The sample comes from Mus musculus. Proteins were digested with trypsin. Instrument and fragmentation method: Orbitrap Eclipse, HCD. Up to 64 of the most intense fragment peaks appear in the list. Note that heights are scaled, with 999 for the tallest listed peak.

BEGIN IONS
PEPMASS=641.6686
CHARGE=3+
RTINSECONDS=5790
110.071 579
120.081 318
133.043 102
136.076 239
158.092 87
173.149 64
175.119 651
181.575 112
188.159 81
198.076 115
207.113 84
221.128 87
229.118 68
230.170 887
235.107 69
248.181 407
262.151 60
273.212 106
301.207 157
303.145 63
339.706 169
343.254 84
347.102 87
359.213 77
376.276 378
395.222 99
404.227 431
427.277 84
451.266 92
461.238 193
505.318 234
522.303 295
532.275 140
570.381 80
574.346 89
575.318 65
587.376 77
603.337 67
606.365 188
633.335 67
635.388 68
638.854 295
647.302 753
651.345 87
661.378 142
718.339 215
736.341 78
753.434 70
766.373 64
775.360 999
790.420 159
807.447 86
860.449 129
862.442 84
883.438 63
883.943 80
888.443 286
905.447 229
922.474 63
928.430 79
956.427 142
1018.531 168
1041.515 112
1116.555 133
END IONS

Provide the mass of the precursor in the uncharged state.
1921.984 Da, from (m/z − 1.00728) × 3.

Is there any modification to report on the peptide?
Modified: yes (a TMT 6/10/11-plex tag on the N-terminus and carbamidomethylation on C2).

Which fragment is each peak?
mz,ion
175.119,y1 +R
339.706,y5++
807.447,y6 +E
404.227,y6++
922.474,y7 +D
603.337,y10++ +GLL
638.854,y11++ +A
301.207,b1 +[TMT6plex]-A
461.238,b2 +C[Carbamidomethyl]
532.275,b3 +A
647.302,b4 +D
718.339,b5 +A
775.360,b6 +G
888.443,b7 +L
1116.555,b9 +LD
158.092,y1-NH3
427.277,y3-NH3
574.346,y4-NH3
661.378,y5-NH3
790.420,y6-NH3
395.222,y6-H2O++
905.447,y7-NH3
1018.531,y8-NH3
273.212,a1
860.449,a7
207.113,int. SF-CO
229.118,int. LD
235.107,int. SF
347.102,int. C[Carbamidomethyl]AD
120.081,Imm-F
133.043,Imm-C(cam)
230.170,intact tag

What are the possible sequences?
[TMT6plex]-AC[Carbamidomethyl]ADAGLLDESFLRR (firm, 99%)

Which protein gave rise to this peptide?
Ubiquitin conjugation factor E4 B (Ube4b, Q9ES00), residues 699 to 713; number of other genes with the same peptide: 1.